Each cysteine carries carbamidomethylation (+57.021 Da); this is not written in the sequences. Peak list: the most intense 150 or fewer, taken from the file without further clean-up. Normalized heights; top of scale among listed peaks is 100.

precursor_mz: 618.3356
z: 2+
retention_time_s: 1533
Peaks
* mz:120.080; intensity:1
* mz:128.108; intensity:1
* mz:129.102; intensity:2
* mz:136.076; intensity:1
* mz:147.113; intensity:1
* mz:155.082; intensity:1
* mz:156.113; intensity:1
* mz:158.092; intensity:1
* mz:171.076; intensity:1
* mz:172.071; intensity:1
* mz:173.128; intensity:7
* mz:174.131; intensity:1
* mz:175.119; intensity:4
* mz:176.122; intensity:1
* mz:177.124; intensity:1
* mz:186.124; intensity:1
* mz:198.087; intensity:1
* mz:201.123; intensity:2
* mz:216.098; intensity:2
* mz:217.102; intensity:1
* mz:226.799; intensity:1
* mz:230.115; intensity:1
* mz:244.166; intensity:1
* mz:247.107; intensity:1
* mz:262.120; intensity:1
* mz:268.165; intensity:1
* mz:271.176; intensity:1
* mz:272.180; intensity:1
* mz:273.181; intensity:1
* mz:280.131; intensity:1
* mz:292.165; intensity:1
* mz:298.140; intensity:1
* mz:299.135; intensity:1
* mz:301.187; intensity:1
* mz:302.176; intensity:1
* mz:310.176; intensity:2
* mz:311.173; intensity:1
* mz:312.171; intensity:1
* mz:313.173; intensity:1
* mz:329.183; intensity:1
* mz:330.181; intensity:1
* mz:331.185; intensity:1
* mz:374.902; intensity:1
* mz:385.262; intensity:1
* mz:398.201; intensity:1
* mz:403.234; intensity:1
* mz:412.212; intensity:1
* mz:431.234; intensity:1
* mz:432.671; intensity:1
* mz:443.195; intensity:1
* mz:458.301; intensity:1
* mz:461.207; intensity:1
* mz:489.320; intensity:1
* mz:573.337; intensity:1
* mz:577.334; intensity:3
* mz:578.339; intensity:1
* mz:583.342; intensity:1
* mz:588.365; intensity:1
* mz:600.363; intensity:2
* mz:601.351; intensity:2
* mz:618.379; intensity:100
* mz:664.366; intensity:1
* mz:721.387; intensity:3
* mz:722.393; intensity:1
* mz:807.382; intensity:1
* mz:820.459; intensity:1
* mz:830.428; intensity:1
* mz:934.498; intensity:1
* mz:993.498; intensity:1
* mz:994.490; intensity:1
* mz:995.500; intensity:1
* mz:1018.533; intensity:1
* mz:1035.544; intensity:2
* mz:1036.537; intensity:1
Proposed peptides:
1) TVTNVGSPGIYK (99%)
Modifications: none
Calculated monoisotopic mass: 1234.6558 Da
Mass error: +0.7 ppm
Bond coverage: 8 of 11
Protein's organism: Olea europaea
Fragment matches:
  129.10 y1-H2O
  136.08 imm Y
  147.11 y1
  155.08 int(PG)
  173.13 a2
  174.13 a2 isotope
  198.09 int(TN-H2O)
  201.12 b2
  216.10 int(TN)
  217.10 int(TN) isotope
  268.17 int(PGI)
  292.17 y2-H2O
  299.14 int(GSPG)
  310.18 y2
  398.20 b4-H2O
  577.33 y5
  578.34 y5 isotope
  664.37 y6
  721.39 y7
  722.39 y7 isotope
  820.46 y8
  934.50 y9
  1035.54 y10

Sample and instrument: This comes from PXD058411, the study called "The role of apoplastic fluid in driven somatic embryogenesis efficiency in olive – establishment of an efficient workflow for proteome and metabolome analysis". Taxonomy: Olea europaea subsp. europaea. Experimental condition: strain: cultivar Galega vulgar, embryogenic line; material: conditioned culture medium (secretome). The digest was prepared with trypsin. Instrument for these spectra: Orbitrap Exploris 240.